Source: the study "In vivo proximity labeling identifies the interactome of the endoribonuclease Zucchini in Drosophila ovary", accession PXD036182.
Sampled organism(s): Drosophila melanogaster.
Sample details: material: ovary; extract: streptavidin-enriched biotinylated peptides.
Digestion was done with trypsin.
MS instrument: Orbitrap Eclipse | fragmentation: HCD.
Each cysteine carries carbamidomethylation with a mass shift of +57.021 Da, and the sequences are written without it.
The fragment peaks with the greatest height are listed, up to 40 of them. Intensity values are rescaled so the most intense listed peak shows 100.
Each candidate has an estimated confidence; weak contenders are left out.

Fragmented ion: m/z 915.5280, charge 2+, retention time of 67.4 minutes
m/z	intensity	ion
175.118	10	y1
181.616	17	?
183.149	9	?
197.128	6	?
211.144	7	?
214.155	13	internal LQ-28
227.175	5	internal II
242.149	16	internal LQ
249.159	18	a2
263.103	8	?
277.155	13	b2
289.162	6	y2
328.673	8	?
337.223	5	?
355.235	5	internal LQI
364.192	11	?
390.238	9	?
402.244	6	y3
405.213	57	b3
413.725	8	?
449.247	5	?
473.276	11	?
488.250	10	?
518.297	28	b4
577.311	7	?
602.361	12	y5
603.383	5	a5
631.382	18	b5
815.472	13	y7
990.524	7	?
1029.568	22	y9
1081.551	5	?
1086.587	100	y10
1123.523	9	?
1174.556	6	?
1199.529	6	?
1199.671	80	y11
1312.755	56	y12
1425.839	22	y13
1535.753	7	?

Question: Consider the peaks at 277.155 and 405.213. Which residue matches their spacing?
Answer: Between the peaks lies a gap of 128.058, matching glutamine (Q), for which the residue mass is 128.059.

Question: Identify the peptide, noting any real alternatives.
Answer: YLQIILGDVNVSILNR (prob. 99%)

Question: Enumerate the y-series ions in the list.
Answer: y1, y2, y3, y5, y7, y9, y10, y11, y12 and y13.